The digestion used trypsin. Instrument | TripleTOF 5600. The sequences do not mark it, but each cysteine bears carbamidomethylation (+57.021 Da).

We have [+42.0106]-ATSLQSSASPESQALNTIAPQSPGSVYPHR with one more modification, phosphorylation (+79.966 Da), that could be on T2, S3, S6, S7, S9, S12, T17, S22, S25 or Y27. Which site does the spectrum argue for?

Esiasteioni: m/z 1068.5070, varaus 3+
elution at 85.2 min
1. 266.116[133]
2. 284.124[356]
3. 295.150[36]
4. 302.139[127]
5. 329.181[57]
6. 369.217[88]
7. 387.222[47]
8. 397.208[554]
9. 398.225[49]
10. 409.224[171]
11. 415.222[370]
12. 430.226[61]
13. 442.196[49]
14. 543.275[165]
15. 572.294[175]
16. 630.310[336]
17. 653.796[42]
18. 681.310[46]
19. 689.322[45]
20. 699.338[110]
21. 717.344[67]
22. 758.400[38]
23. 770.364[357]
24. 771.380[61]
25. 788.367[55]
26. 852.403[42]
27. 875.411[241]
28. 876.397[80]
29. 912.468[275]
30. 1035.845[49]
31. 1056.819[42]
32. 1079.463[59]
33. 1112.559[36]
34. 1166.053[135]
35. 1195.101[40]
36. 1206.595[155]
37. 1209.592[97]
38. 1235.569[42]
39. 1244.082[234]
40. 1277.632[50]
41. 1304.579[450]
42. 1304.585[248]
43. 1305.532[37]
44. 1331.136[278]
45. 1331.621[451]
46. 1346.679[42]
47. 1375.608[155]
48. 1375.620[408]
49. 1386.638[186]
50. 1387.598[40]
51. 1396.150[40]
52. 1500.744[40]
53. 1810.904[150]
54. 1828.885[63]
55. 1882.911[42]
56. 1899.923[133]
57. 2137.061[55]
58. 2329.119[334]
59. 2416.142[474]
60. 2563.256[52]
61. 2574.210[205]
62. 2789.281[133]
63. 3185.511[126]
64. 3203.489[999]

Assigned site S22: [+42.0106]-ATSLQSSASPESQALNTIAPQS[+79.9663]PGSVYPHR. Modification at S22 explains y6 at 758.400 and y8 at 912.468; modification at S25 does not. Supporting ion data: y11 at 1304.579, y12 at 1375.620 and b19 at 1899.923. Fit: S22, not T17. y4 at 572.294, y6 at 758.400 and y8 at 912.468 can be explained by S22 but not by Y27.

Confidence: near certain, 99%
Assignments:
- b3-H2O, 284.124
- y2-NH3, 295.150
- b3, 302.139
- internal SLQ, 329.181
- a4, 387.222
- b4-H2O, 397.208
- y3, 409.224
- b4, 415.222
- internal PESQ, 442.196
- b5, 543.275
- y4, 572.294
- b6, 630.310
- b7-H2O, 699.338
- b7, 717.344
- y6, 758.400
- b8-H2O, 770.364
- b8, 788.367
- y15^2, 852.403
- b9, 875.411
- y8, 912.468
- p-H3PO4^3, 1035.845
- y9, 1079.463
- y23-H3PO4^2, 1195.101
- y11-H3PO4, 1206.595
- y23-NH3^2, 1235.569
- y23^2, 1244.082
- y12-H3PO4, 1277.632
- y11, 1304.579
- y25^2, 1331.136
- y12, 1375.620
- y26-NH3^2, 1386.638
- b15, 1500.744
- b18-H2O, 1810.904
- b18, 1828.885
- b19-NH3, 1882.911
- b19, 1899.923
- y21, 2329.119
- y22, 2416.142
- y25-H3PO4, 2563.256
- y24, 2574.210
- y26, 2789.281
- p, 3203.489